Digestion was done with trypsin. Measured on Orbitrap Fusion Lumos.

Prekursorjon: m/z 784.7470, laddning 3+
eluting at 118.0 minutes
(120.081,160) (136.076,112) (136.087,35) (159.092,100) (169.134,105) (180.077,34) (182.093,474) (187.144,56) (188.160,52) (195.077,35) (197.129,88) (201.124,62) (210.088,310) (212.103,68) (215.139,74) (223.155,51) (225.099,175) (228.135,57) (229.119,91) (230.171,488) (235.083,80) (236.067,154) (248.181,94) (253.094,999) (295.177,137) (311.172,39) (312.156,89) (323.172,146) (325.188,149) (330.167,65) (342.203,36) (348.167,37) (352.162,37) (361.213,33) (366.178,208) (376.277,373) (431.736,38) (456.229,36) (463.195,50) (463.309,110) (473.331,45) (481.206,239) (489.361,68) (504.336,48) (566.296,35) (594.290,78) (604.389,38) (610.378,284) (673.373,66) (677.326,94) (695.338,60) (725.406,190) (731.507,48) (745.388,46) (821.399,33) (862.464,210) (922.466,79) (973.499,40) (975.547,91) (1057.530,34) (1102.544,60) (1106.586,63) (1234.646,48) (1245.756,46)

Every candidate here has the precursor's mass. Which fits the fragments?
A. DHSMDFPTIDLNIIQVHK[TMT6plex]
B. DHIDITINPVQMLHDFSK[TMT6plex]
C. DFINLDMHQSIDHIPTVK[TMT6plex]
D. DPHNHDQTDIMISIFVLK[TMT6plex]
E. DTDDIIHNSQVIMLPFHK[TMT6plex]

Which one? B, DHIDITINPVQMLHDFSK[TMT6plex]. Matching the b and y ions to the spectrum gives 2 for A, 15 for B, 1 for C, 2 for D and 1 for E.

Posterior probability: 0.99
Peak assignments:
253.094,b_2
230.171,whole tag
376.277,y_1
610.378,y_3
481.206,b_4
862.464,y_5
366.178,b_3
725.406,y_4
225.099,a_2
120.081,immonium F
325.188,internal INP
463.309,y_2
169.134,internal PV-28
677.326,b_6-18
229.119,internal ID
975.547,y_6
312.156,internal DIT-18
197.129,internal PV
235.083,b_2-18
922.466,b_8
594.290,b_5
215.139,internal IT
212.103,internal NP
330.167,internal DIT
1106.586,y_7
201.124,internal ID-28
695.338,b_6
228.135,internal IN
187.144,internal IT-28
223.155,y_2-18^2+
463.195,b_4-18
1234.646,y_8
311.172,internal NPV
431.736,y_5^2+
456.229,internal PVQM
342.203,internal IDI
566.296,a_5